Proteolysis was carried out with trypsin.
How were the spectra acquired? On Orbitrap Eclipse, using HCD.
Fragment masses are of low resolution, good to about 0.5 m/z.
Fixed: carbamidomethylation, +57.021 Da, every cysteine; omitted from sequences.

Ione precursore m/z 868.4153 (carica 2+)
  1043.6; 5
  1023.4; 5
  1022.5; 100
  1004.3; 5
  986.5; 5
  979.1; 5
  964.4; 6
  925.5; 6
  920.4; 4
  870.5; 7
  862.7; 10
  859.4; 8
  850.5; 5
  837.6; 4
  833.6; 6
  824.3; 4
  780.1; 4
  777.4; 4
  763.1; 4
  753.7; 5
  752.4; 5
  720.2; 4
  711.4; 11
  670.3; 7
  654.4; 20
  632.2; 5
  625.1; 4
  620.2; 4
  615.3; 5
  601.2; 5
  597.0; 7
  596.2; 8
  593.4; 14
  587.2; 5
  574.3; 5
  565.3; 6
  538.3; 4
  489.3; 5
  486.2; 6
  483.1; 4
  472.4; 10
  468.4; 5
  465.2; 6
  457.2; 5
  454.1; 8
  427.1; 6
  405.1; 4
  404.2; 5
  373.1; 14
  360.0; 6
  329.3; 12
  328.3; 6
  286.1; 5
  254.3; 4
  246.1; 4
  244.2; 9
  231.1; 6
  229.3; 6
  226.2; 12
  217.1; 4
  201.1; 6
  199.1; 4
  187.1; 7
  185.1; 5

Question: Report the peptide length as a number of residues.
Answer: Number of residues: 16.

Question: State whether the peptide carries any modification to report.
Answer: Modifications to report: none.

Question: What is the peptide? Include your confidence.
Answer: VSGIDLEPTIDMSCAK
Chance of being right: 99%

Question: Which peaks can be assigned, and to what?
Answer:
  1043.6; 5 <?>
  1023.4; 5 <y9+ iso1>
  1022.5; 100 <y9+>
  1004.3; 5 <?>
  986.5; 5 <?>
  979.1; 5 <?>
  964.4; 6 <?>
  925.5; 6 <y8+>
  920.4; 4 <?>
  870.5; 7 <?>
  862.7; 10 <?>
  859.4; 8 <?>
  850.5; 5 <?>
  837.6; 4 <?>
  833.6; 6 <?>
  824.3; 4 <?>
  780.1; 4 <?>
  777.4; 4 <?>
  763.1; 4 <?>
  753.7; 5 <?>
  752.4; 5 <?>
  720.2; 4 <?>
  711.4; 11 <y6+>
  670.3; 7 <?>
  654.4; 20 <?>
  632.2; 5 <?>
  625.1; 4 <?>
  620.2; 4 <?>
  615.3; 5 <?>
  601.2; 5 <?>
  597.0; 7 <?>
  596.2; 8 <y5+>
  593.4; 14 <?>
  587.2; 5 <?>
  574.3; 5 <?>
  565.3; 6 <?>
  538.3; 4 <?>
  489.3; 5 <?>
  486.2; 6 <?>
  483.1; 4 <?>
  472.4; 10 <b5+>
  468.4; 5 <?>
  465.2; 6 <y4+>
  457.2; 5 <?>
  454.1; 8 <?>
  427.1; 6 <?>
  405.1; 4 <?>
  404.2; 5 <?>
  373.1; 14 <?>
  360.0; 6 <?>
  329.3; 12 <a4+>
  328.3; 6 <?>
  286.1; 5 <?>
  254.3; 4 <?>
  246.1; 4 <?>
  244.2; 9 <b3+>
  231.1; 6 <?>
  229.3; 6 <?>
  226.2; 12 <b3-H2O+>
  217.1; 4 <?>
  201.1; 6 <y2-NH3+>
  199.1; 4 <?>
  187.1; 7 <b2+>
  185.1; 5 <?>